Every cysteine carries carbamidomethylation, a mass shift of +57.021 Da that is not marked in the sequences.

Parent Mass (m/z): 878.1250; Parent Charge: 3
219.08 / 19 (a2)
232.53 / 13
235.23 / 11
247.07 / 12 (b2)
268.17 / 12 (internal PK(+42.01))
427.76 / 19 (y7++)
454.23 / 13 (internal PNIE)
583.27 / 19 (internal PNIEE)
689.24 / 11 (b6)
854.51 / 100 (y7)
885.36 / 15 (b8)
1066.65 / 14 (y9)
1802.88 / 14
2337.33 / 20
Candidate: DMEDPTPVPNIEEVVLPK(+42.01)NVNLK
P(correct): 55%

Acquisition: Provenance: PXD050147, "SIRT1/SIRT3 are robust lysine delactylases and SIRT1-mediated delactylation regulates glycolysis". The sample was obtained from Homo sapiens. The study asks whether the sirtuins SIRT1 and SIRT3 remove lysine lactylation (Kla) and which proteins they target. Proteins from wild-type, SIRT1 knockout and SIRT3 knockout HepG2 cells were digested, and lactylated or acetylated peptides were enriched with pan-specific antibodies and quantified. Experimental condition: strain: HepG2; material: cells; health: hepatoblastoma; genotype: wild type; extract: lysine acetylation peptide enrichment (pan anti-Kac). Proteolytic enzyme: trypsin. Acquisition details: instrument Q Exactive HF, fragmentation HCD.